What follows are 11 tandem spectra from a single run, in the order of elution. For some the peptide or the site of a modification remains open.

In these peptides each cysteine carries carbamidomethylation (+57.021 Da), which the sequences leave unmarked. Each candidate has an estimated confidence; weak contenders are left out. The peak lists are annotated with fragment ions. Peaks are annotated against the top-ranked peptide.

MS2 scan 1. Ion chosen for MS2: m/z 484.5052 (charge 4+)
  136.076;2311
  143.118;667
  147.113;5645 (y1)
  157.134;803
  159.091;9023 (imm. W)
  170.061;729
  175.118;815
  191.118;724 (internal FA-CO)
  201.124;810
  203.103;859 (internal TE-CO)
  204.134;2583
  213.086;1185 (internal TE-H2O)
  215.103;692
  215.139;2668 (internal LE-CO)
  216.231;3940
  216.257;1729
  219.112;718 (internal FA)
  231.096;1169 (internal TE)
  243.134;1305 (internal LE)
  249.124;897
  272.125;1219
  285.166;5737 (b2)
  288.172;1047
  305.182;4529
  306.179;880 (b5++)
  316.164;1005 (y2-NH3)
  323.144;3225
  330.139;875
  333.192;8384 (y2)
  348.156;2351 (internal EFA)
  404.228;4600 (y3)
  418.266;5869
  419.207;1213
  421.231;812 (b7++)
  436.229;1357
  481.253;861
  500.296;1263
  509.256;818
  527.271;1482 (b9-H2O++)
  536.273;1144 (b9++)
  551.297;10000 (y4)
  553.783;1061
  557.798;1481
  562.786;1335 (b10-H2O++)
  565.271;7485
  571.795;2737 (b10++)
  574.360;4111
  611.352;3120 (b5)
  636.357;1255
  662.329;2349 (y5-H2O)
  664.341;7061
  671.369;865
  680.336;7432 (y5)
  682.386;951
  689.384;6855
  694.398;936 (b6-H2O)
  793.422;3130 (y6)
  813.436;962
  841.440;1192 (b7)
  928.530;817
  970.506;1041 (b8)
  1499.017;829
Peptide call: RQPTKTEETALEFAWK, 99%
Modified residues: none; Backbone bonds with an ion: 11 of 15; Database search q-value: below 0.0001; Neutral mass: 1933.992 Da

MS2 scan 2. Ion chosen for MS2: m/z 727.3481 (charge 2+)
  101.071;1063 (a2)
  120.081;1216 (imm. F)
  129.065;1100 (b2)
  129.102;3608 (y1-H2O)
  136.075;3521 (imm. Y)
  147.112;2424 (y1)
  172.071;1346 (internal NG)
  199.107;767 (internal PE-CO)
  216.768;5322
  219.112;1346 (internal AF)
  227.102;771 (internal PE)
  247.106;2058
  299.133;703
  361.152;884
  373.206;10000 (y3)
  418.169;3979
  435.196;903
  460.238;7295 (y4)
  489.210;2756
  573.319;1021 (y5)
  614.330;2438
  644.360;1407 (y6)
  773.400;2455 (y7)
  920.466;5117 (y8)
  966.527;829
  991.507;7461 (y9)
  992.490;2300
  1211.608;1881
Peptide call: GANGYAFEAISPEK, 99%
Modified residues: none; Backbone bonds with an ion: 9 of 13; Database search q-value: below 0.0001; Neutral mass: 1452.682 Da

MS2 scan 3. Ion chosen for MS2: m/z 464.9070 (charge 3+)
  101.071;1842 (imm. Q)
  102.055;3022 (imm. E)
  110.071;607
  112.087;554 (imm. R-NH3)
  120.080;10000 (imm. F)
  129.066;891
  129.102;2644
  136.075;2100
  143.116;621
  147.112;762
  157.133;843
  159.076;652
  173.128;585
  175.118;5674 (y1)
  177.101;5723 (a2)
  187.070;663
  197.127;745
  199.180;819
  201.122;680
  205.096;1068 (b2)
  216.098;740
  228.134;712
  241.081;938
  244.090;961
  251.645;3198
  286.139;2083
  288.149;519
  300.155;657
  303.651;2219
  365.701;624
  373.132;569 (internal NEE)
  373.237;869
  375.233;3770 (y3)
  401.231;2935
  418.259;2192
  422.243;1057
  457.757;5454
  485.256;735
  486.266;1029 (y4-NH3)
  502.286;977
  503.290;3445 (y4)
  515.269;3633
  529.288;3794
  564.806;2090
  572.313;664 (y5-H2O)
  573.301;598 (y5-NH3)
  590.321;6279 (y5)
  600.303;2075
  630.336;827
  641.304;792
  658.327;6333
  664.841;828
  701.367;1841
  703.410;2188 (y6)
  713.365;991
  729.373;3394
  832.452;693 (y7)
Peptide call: GFLNEELSQTVR, 99%
Modified residues: none; Backbone bonds with an ion: 7 of 11; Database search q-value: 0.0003; Neutral mass: 1391.699 Da

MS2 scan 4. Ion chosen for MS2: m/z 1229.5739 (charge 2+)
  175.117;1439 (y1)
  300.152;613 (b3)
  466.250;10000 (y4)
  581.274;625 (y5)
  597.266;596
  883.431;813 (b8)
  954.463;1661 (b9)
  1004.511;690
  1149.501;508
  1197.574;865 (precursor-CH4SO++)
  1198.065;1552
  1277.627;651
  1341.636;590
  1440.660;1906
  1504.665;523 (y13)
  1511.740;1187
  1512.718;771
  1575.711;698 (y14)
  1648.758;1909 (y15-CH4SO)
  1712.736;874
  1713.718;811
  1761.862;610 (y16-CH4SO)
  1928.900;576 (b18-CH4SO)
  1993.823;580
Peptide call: EGLMTTIHAYTGDQM[Oxidation]VLDGPHR, 90%
Modified residues: oxidation on M15; Backbone bonds with an ion: 6 of 21; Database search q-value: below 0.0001; Neutral mass: 2457.133 Da

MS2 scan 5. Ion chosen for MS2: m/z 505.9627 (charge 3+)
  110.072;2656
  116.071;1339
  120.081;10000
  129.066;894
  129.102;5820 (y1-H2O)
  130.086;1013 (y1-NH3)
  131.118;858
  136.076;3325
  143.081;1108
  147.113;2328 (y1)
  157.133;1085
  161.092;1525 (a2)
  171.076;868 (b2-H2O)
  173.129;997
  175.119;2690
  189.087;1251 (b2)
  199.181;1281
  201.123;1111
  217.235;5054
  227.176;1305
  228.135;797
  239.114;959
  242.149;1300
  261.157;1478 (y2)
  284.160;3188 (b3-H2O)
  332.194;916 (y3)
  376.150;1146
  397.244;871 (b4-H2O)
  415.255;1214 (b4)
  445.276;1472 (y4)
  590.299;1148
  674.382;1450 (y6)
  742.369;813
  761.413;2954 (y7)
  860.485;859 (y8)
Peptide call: STLLLQVSTQLANK, 99%
Modified residues: none; Backbone bonds with an ion: 9 of 13; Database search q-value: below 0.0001; Neutral mass: 1514.866 Da

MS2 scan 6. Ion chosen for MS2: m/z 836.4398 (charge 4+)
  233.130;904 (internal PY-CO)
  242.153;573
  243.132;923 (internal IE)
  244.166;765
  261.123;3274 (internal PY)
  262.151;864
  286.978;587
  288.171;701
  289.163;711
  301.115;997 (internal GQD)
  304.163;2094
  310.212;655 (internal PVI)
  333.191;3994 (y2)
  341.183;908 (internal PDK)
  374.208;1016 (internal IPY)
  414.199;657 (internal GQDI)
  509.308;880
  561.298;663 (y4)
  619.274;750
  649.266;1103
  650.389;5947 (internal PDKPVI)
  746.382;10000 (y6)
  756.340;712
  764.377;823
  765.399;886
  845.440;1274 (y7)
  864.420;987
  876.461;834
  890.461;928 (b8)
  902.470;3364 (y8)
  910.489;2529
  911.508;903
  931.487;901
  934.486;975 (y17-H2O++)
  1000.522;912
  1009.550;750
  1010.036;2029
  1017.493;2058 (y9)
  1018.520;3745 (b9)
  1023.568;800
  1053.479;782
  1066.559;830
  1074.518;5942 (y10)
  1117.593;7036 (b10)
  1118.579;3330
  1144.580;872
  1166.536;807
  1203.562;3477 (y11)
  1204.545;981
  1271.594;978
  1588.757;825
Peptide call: VSFEEGKLQVPDKPVIPYIEGDGVGQDIWK, 90%
Modified residues: none; Backbone bonds with an ion: 11 of 29; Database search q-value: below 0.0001; Neutral mass: 3341.730 Da

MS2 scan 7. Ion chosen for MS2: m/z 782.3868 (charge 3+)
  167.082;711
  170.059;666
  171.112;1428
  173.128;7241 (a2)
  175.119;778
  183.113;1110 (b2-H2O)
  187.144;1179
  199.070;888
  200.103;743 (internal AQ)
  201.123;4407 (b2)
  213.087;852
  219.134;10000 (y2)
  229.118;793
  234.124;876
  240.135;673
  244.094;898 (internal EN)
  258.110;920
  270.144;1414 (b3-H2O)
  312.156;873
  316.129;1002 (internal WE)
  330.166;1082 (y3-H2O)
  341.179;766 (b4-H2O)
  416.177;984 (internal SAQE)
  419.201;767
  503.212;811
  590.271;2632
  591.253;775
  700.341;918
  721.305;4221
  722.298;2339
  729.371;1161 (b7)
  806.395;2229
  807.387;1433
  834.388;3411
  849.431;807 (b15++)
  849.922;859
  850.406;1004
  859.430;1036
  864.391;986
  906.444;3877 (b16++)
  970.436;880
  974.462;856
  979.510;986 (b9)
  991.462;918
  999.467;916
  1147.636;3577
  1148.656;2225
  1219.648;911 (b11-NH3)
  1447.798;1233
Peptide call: LSSAQELLHKEAENFNWESL, 90%
Modified residues: none; Backbone bonds with an ion: 6 of 19; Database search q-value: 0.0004; Neutral mass: 2344.139 Da

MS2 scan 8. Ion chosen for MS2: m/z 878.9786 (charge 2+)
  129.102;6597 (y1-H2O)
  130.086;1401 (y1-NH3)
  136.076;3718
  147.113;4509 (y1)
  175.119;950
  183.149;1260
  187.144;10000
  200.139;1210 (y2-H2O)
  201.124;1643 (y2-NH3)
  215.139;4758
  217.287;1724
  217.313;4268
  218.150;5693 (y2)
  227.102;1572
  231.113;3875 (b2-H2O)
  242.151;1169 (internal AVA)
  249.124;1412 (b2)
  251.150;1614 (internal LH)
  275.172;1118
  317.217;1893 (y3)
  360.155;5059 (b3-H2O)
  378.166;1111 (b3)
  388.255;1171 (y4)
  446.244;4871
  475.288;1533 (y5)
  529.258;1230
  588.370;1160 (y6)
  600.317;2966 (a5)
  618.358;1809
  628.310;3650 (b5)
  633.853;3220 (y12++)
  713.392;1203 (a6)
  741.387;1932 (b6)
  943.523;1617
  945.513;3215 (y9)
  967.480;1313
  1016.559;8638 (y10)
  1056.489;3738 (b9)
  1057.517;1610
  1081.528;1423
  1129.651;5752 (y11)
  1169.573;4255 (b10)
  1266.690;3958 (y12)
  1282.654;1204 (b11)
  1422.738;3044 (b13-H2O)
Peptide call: FTELHLAEDILSAVAK, 99%
Modified residues: none; Backbone bonds with an ion: 13 of 15; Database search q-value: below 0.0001; Neutral mass: 1755.943 Da

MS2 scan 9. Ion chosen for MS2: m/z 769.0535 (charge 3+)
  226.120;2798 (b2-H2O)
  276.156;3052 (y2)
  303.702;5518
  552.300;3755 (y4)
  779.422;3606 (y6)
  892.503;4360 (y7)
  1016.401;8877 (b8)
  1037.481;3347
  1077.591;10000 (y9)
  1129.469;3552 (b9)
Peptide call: DKEMYFSDLVNAIQVYLEK, 90%
Modified residues: none; Backbone bonds with an ion: 7 of 18; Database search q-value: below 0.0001; Neutral mass: 2304.139 Da

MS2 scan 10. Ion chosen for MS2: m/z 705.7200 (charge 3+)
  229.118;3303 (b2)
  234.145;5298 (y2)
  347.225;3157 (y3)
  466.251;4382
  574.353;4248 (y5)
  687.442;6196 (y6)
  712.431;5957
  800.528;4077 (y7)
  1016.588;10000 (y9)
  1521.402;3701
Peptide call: LDIDVDELSVSELINLISK, 90%
Modified residues: none; Backbone bonds with an ion: 7 of 18; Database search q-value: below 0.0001; Neutral mass: 2114.138 Da

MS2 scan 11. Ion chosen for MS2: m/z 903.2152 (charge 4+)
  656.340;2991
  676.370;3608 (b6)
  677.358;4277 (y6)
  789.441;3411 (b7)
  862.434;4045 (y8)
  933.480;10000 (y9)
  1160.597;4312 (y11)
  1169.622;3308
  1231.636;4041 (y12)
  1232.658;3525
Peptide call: ISAYQILLAQAQSMFANETNALANLANATAMLNK, 60%
Neutral mass: 3608.832 Da

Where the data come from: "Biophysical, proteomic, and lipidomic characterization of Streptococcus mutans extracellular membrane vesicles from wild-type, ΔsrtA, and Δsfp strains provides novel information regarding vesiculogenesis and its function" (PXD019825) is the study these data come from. The biological source of the sample is Streptococcus mutans serotype C. Recorded for this sample: material: cytoplasmic membrane; medium: Terleckyj defined medium; genotype: srtA deletion. Digestion enzyme: trypsin. Instrument for these spectra: Q Exactive HF.